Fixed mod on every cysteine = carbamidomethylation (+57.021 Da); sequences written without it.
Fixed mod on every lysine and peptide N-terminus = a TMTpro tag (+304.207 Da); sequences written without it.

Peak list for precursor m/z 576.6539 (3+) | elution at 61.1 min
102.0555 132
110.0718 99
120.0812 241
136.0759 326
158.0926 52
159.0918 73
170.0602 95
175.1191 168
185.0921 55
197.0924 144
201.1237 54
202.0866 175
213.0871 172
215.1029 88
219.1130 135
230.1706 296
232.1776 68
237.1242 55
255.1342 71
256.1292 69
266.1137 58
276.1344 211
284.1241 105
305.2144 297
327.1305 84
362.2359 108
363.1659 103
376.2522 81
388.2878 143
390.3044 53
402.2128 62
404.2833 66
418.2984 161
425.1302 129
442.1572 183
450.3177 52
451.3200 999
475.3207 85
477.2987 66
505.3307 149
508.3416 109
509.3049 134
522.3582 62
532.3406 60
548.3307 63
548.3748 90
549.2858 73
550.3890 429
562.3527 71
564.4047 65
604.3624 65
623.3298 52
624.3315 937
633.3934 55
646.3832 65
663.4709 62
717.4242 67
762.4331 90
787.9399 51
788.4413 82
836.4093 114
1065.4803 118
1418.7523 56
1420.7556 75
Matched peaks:
Imm-F	120.0812
tag ion	305.2144
PDN internal	327.1305
b1	362.2359
DPDN internal	442.1572
y1	451.3200
b2	509.3049
y2	550.3890
b3	624.3315
y3	663.4709
b5	836.4093
b7	1065.4803
Candidate: GFDPDNDLVK 99%
Modifications: only the fixed ones | Mass error: +0.7 ppm | Explained intensity: 42% | Measured neutral mass: 1726.940 Da | Residues the ladder does not order: P4-D5, N6-D7

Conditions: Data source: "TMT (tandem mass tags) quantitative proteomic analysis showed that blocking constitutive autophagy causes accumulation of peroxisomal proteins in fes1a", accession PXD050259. The sample derives from Arabidopsis thaliana. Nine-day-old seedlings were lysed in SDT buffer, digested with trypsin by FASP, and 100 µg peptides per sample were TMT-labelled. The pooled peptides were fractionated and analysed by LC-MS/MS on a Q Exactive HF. Experimental condition: material: seedlings; medium: MS solid medium. Enzyme used for proteolysis: trypsin. The mass spectrometer used was Q Exactive HF, with HCD as the fragmentation method.